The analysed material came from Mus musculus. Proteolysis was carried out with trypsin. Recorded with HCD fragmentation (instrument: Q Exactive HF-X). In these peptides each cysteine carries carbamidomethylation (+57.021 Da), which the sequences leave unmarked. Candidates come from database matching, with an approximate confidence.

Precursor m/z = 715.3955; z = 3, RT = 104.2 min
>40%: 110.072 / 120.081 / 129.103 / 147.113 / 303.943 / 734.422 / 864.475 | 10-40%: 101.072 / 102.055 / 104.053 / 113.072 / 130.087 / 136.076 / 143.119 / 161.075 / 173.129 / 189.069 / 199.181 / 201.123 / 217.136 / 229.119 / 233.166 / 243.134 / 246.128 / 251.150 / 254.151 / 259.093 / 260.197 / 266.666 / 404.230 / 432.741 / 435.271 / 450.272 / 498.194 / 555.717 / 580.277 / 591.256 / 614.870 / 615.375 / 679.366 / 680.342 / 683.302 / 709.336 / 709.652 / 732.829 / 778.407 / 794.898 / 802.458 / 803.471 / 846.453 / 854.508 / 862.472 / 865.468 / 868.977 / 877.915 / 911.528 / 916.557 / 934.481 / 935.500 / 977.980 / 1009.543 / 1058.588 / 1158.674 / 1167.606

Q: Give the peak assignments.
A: y1 +K = 147.113; y4 +GFV = 450.272; y7 +GQV = 734.422; y8 +Q = 862.472; y9 +F = 1009.543; y11 +GT = 1167.606; b2 +HL = 251.150; b4 +AL = 435.271; b5(2+) +P = 266.666; b7(2+) +FQ = 404.230; b8 +G = 864.475; b8(2+) = 432.741; y1-H2O = 129.103; y1-NH3 = 130.087; b8-H2O = 846.453; imm. Q = 101.072; imm. H = 110.072; imm. F = 120.081

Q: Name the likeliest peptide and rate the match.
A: HLALPFQGIGTFQGQVGFVK (99%)

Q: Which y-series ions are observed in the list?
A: y1, y4, y7, y8, y9 and y11.

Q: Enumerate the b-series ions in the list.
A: b2, b4, b5, b7 and b8.